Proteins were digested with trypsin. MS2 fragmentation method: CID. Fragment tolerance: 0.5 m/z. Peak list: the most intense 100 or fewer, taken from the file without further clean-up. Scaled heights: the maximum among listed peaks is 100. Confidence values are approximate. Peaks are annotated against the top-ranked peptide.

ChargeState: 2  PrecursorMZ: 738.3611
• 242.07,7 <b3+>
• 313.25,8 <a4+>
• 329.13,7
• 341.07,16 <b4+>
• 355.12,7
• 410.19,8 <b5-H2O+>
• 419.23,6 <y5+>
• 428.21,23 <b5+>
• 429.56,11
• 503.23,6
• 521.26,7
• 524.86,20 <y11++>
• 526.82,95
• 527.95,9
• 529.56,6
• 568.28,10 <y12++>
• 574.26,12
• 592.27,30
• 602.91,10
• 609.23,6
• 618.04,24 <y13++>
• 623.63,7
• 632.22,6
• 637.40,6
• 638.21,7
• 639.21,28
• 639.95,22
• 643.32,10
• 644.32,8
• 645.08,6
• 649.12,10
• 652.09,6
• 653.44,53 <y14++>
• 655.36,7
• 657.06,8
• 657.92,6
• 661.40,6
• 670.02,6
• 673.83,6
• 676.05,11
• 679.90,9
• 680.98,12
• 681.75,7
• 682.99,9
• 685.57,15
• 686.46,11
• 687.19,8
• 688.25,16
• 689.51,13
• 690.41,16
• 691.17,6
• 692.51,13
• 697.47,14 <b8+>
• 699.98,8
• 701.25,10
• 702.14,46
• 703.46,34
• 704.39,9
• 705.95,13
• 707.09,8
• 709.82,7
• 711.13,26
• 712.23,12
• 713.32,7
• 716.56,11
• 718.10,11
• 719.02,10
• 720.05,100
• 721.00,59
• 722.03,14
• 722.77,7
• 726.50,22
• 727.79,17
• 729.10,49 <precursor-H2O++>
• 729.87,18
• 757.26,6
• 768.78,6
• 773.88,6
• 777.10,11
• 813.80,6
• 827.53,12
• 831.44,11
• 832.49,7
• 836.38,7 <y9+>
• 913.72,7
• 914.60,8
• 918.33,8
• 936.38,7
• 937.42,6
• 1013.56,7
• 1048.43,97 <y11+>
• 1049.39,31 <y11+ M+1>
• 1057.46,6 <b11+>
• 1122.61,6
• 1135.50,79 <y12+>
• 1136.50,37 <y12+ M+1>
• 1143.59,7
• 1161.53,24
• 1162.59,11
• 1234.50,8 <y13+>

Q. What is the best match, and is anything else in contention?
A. {"AVAVSPDGSLC(cam)ASGGK": "very strong"}